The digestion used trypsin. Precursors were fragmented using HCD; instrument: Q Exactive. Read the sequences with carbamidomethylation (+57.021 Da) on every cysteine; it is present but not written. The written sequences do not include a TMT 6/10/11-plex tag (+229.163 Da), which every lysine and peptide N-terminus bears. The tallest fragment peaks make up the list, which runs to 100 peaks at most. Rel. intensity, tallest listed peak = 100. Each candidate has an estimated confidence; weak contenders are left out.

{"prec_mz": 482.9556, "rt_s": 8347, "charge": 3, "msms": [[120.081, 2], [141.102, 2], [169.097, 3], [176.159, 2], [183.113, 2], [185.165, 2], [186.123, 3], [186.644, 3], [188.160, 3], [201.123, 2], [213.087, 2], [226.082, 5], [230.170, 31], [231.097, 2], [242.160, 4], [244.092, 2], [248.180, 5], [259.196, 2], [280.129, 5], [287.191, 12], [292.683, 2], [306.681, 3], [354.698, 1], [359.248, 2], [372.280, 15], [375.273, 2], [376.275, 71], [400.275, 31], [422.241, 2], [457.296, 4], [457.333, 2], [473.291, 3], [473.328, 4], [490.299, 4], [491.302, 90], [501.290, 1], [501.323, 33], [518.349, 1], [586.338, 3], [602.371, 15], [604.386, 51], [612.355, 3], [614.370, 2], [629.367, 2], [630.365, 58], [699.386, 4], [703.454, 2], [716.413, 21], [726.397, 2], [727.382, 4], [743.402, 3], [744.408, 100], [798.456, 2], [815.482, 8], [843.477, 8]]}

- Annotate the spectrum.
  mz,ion
213.087,int(TE-H2O)
226.082,int(EN-H2O)
230.170,intact tag
231.097,int(TE)
244.092,int(EN)
259.196,a1
287.191,b1
359.248,y1-NH3
372.280,a2
376.275,y1
400.275,b2
473.291,y2-H2O
473.328,a3
491.302,y2
501.323,b3
602.371,a4
604.386,y3
612.355,b4-H2O
630.365,b4
703.454,y4
716.413,a5
726.397,b5-H2O
727.382,b5-NH3
744.408,b5
815.482,a6
843.477,b6

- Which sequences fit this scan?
  #1 GITENVLDK - very high

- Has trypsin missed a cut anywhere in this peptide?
  The peptide contains none.

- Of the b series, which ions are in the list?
  b1, b2, b3, b4, b5 and b6.

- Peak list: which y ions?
  y1, y2, y3 and y4.